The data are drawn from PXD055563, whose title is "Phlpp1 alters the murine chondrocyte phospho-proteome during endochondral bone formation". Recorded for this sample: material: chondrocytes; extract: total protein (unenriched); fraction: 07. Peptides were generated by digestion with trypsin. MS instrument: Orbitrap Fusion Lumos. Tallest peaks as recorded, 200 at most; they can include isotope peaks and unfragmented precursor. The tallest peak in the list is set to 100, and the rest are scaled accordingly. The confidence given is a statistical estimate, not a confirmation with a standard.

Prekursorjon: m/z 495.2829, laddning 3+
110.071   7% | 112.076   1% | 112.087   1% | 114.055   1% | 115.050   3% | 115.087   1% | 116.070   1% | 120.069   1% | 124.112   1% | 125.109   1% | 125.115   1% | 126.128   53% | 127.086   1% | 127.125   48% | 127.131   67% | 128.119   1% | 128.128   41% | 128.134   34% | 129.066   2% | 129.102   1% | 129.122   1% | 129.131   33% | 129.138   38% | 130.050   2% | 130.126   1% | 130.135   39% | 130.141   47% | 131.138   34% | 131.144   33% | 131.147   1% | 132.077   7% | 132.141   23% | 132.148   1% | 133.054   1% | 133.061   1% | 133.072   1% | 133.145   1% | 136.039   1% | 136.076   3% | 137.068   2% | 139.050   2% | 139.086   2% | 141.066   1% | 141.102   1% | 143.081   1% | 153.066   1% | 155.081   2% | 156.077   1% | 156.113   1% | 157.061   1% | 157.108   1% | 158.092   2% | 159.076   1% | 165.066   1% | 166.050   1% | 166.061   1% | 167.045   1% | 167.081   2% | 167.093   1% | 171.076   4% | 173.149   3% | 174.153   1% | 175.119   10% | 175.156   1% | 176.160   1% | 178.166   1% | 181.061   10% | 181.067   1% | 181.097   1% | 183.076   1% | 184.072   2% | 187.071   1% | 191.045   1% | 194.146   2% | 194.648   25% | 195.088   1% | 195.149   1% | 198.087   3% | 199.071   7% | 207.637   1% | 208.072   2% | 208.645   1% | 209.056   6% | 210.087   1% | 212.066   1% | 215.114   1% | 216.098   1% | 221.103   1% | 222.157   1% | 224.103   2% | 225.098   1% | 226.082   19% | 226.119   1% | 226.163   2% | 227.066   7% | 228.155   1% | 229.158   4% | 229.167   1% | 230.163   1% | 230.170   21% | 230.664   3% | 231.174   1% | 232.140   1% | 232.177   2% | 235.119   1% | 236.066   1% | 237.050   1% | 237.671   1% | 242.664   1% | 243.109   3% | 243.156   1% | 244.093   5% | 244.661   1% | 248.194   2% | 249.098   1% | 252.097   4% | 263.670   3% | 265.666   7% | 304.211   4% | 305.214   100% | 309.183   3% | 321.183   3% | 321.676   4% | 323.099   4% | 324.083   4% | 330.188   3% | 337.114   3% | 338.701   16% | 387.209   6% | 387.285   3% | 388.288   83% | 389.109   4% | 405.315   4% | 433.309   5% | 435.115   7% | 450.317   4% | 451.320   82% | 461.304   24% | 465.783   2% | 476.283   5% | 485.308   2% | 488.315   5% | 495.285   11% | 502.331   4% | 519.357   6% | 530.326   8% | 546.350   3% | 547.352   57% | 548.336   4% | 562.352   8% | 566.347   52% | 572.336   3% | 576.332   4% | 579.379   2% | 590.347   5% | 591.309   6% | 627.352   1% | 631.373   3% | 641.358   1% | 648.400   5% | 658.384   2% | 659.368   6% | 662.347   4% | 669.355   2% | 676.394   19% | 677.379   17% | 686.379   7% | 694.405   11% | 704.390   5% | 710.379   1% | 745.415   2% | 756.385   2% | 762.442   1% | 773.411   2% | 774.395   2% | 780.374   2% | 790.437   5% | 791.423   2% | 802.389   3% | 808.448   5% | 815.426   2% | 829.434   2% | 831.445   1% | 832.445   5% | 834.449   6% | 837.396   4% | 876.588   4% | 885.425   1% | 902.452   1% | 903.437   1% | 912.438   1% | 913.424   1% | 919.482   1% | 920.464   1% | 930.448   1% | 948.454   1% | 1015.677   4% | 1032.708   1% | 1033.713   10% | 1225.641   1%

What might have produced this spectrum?
NK[+304.2071]ENQDK[+304.2071] (prob. 98%)

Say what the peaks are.
ion	m/z
tag reporter	126.128
tag reporter	127.125
tag reporter	127.131
tag reporter	128.128
tag reporter	128.134
tag reporter	129.131
tag reporter	129.138
tag reporter	130.135
tag reporter	130.141
tag reporter	131.138
tag reporter	131.144
tag reporter	131.147
tag reporter	132.141
tag reporter	132.148
tag reporter	133.145
y1^2	226.163
b2-NH3^2	265.666
intact tag	305.214
b3-NH3^2	330.188
b3^2	338.701
b4-NH3^2	387.209
y1-H2O	433.309
y1	451.320
precursor^3	495.285
a2	519.357
b2-NH3	530.326
b2	547.352
y2-H2O	548.336
y2	566.347
a3	648.400
b3-H2O	658.384
b3-NH3	659.368
b3	676.394
y3-NH3	677.379
y3	694.405
a4	762.442
b4-NH3	773.411
b4	790.437
y4-NH3	791.423
y4	808.448
y5-H2O	919.482
y5-NH3	920.464

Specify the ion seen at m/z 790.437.
m/z 790.437, ion b4, the first 4 residues (NKEN), charge 1+.

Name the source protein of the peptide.
Ataxin-10 (Atxn10, P28658), residues 385 to 391.

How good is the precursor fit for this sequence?
The calculated m/z equals 495.2835; accordingly, the error equals -1.3 ppm.